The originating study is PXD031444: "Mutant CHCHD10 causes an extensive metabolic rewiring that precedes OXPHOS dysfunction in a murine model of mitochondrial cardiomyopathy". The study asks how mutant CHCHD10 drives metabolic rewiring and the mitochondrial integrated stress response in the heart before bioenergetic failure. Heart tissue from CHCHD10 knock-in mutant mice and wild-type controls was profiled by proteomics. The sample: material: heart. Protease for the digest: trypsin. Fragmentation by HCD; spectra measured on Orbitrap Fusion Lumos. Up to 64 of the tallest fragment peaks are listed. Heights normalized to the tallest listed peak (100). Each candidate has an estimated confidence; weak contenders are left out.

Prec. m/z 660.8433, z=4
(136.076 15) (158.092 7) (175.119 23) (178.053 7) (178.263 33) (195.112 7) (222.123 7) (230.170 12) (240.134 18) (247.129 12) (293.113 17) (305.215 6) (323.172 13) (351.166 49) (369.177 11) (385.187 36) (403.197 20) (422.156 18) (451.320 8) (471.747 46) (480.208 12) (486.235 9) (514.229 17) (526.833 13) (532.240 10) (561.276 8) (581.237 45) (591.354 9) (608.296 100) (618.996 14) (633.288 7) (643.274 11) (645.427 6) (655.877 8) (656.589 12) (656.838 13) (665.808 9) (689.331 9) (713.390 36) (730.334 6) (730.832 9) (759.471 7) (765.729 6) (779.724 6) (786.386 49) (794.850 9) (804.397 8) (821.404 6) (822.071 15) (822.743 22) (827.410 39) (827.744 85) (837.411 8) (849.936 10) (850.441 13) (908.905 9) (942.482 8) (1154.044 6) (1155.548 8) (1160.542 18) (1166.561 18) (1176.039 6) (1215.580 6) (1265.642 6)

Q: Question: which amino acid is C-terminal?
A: The residue is arginine (R).

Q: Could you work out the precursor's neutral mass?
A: Subtract 1.00728 from the m/z and multiply the result by 4: 2639.344 Da.

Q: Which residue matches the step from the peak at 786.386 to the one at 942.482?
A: The distance between the peaks is 156.096, which fits the residue mass of arginine (R), 156.101.

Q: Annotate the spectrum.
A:
y1-NH3 158.09
y1 175.12
tag ion 305.22
y9-NH3^2 385.19
y10^2 471.75
b4^2 526.83
y6 561.28
b5^2 591.35
y13^2 608.30
b11^3 619.00
b6^2 655.88
prec-NH3^4 656.59
prec-NH3^4 isotope 656.84
y14^2 665.81
y8 689.33
b7^2 713.39
y15^2 730.33
y15^2 isotope 730.83
b17^3 765.73
y9 786.39
y16^2 794.85
b19^3 822.74
b10^2 849.94
b10^2 isotope 850.44
y18^2 908.91
y10 942.48
y13 1215.58

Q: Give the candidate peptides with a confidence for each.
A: [+304.2071]-SK[+304.2071]VEEEDTGDRPGASGAGNR (confidence 99%)

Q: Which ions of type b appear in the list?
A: b4, b5, b6, b7, b10, b11, b17 and b19.

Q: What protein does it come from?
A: EH domain binding protein 1-like 1 (Ehbp1l1, E9QP49), residues 376 to 395.

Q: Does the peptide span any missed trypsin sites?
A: 1: after K2.

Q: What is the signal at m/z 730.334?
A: The peak at m/z 730.334 is the ion y15^2, which here means the last 15 residues (EDTGDRPGASGAGNR), charge 2+.